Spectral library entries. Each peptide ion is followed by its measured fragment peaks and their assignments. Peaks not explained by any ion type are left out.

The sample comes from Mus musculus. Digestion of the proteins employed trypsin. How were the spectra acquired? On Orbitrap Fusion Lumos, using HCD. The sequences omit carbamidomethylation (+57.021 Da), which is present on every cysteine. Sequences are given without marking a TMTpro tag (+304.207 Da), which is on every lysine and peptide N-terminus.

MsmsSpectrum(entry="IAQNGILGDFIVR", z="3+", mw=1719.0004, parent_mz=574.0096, Mz=[989.58,932.56,901.54,819.47,788.46,771.44,770.45,731.44,706.39,689.36,649.37,617.40,534.34,489.34,418.30,390.30,305.21,257.16,175.12,172.07,171.11,120.08], rel=[62,86,78,1000,627,53,52,103,633,74,128,338,357,397,406,109,93,61,131,49,53,97], assignment=["y9","y8","b6","y7","b5","b5-NH3","b5-H2O","b4","y6","y6-NH3","y5","b3","y4","b2","b1","a1","cleaved tag","y2-NH3","y1","int. NG","int. GI","immonium F"])
Reliability: 99%

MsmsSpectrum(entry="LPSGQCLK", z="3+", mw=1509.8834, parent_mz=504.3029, Mz=[787.46,759.47,724.44,659.41,602.38,564.40,451.32,418.30,390.30,370.17,305.21,186.09,101.07], rel=[152,39,167,130,278,352,946,1000,120,55,204,99,43], assignment=["b5","a5","y3","b4","b3","y2","y1","b1","a1","int. PSGQ","cleaved tag","int. GQ","immonium Q"])
Reliability: 99%

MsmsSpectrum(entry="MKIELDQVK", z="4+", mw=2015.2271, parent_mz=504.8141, Mz=[669.90,661.42,556.35,555.85,550.39,491.83,491.33,451.32,434.78,305.22], rel=[118,83,435,383,331,205,180,1000,338,149], assignment=["b6^2+","y3-NH3","b4^2+ isotope","b4^2+","y2","b3^2+ isotope","b3^2+","y1","b2^2+","cleaved tag"])
Reliability: 99%